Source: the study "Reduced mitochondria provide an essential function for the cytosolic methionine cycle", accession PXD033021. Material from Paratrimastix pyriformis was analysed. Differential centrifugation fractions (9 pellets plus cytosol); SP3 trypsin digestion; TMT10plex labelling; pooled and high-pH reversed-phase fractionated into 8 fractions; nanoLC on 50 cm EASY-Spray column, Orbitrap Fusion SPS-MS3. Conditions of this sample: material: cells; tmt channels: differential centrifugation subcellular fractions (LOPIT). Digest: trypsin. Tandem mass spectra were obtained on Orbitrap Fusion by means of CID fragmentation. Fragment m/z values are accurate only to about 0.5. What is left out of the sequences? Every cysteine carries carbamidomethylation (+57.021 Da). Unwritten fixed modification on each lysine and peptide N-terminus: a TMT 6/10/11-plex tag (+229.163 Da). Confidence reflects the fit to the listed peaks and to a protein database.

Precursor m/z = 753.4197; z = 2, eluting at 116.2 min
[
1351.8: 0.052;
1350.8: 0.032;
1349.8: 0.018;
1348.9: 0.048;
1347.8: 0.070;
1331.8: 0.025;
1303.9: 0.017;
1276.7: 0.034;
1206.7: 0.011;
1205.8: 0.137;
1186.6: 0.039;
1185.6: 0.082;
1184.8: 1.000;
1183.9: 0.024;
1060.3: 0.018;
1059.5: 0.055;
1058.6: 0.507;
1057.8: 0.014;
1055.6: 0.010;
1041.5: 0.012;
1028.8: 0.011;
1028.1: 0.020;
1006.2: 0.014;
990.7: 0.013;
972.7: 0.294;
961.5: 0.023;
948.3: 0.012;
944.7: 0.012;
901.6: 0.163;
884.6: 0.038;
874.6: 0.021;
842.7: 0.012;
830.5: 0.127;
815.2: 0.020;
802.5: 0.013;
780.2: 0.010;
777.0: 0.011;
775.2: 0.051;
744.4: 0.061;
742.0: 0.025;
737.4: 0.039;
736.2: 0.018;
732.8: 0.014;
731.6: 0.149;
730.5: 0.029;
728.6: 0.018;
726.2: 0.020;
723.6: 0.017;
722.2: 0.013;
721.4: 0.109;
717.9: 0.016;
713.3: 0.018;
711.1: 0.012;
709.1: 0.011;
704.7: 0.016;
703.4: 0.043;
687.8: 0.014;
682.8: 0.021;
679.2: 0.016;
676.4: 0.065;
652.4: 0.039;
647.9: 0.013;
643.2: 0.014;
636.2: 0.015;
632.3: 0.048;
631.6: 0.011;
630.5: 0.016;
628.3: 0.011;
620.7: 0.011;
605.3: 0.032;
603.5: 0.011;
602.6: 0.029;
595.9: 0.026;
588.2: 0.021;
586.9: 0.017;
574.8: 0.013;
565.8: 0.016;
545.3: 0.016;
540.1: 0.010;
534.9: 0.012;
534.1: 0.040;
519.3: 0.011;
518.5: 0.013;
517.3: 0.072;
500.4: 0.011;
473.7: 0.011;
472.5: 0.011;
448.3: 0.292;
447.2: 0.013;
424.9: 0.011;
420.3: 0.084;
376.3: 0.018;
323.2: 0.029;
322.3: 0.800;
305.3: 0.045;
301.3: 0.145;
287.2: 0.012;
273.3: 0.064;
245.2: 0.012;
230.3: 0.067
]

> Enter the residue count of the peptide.
12 residues in total.

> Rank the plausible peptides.
AFPSVVAAPDFR - near certain

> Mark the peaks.
| m/z | ion |
|---|---|
| 273.3 | a_1 |
| 301.3 | b_1 |
| 305.3 | y_2-NH3 |
| 322.3 | y_2 |
| 420.3 | a_2 |
| 448.3 | b_2 |
| 605.3 | y_5 |
| 632.3 | b_4 |
| 676.4 | y_6 |
| 731.6 | b_5 |
| 744.4 | parent-H2O++ |
| 830.5 | b_6 |
| 874.6 | y_8 |
| 884.6 | b_7-NH3 |
| 901.6 | b_7 |
| 961.5 | y_9 |
| 972.7 | b_8 |
| 1058.6 | y_10 |
| 1059.5 | y_10 isotope |
| 1184.8 | b_10 |
| 1185.6 | b_10 isotope |
| 1205.8 | y_11 |
| 1206.7 | y_11 isotope |
| 1331.8 | b_11 |

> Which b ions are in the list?
b1, b2, b4, b5, b6, b7, b8, b10 and b11.

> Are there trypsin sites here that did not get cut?
No.